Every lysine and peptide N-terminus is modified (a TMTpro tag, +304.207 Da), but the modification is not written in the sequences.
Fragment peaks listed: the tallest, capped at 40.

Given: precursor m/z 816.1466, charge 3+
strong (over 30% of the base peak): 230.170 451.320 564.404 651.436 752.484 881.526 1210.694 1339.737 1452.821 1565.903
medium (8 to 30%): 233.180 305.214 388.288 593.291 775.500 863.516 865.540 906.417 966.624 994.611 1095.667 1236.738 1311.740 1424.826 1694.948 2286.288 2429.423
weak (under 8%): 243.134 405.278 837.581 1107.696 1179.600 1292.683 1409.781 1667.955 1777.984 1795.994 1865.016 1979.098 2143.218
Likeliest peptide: QKTEDELLETSLK (firm)
Mods: only the fixed ones
Elemental formula: C89[13C]21H187N19[15N]6O35
Calculated monoisotopic mass: 2445.4148 Da
Mass error: +1.3 ppm
Bonds covered: 10 of 12
Organism: Mus musculus
Measured neutral mass: 2445.418 Da
Order taken from the database: Q1-T3
Annotation: 243.13: internal EL | 305.21: whole tag | 405.28: a1 | 451.32: y1 | 564.40: y2 | 651.44: y3 | 752.48: y4 | 837.58: a2 | 863.52: y5-H2O | 881.53: y5 | 966.62: b3 | 994.61: y6 | 1095.67: b4 | 1107.70: y7 | 1210.69: b5 | 1236.74: y8 | 1311.74: a6 | 1339.74: b6 | 1424.83: a7 | 1452.82: b7 | 1565.90: b8 | 1694.95: b9 | 1777.98: b10-H2O | 1795.99: b10 | 1865.02: b11-H2O | 1979.10: b12-NH3

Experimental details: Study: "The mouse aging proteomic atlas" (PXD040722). Organism of origin: Mus musculus. Experimental condition: strain: C57BL/6J; genotype: wild type; mixed in run: ages 6, 15, 24 and 30 months. The proteins had been digested by trypsin. The instrument was Orbitrap Fusion Lumos.